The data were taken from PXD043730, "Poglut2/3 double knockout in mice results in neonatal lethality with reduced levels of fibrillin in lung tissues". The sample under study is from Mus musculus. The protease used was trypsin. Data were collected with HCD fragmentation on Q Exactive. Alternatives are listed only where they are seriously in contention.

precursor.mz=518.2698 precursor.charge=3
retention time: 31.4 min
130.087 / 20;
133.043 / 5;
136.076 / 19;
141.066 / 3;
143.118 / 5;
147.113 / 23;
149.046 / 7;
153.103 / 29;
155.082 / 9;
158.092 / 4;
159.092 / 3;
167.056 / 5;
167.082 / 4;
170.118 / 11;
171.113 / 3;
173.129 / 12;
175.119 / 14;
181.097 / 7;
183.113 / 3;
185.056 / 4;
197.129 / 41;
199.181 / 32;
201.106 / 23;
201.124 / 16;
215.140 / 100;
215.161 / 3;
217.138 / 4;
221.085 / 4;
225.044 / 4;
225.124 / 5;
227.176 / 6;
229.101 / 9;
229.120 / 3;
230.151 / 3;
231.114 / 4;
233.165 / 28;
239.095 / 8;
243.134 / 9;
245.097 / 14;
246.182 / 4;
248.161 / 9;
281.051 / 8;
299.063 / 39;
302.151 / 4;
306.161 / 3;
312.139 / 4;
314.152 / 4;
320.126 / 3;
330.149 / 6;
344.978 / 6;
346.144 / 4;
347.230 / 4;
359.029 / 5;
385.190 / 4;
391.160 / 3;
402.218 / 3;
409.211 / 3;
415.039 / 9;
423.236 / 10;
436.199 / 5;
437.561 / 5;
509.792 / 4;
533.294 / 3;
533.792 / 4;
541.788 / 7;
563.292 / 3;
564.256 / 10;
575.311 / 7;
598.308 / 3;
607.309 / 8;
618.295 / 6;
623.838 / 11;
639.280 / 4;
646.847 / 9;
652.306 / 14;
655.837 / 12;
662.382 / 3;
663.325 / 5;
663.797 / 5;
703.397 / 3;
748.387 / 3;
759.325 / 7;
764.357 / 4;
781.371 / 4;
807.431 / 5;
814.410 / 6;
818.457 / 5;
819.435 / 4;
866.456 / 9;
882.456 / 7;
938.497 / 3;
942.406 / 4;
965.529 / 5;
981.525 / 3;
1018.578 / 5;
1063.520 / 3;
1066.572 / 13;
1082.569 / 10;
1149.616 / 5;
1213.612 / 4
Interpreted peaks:
130.09: y1-NH3+
136.08: immonium Y
147.11: y1+
181.10: y3-H2O++
215.14: a2+
225.12: b2-H2O+
230.15: y2-H2O+
243.13: b2+
248.16: y2+
346.14: internal PM(ox)T
437.56: y11+++
533.79: y9++
575.31: y10-CH4SO++
598.31: y10-H2O++
607.31: y10++
623.84: y11-CH4SO++
655.84: y11++
703.40: y6+
866.46: y7+
965.53: y8+
1066.57: y9+
1149.62: y10-CH4SO+
1213.61: y10+
Best candidate: EIPM(ox)TVYRPAMTK (50%) or EIPMTVYRPAM(ox)TK (45%)
These differ only in where the modification sits.
Neutral mass: 1551.788 Da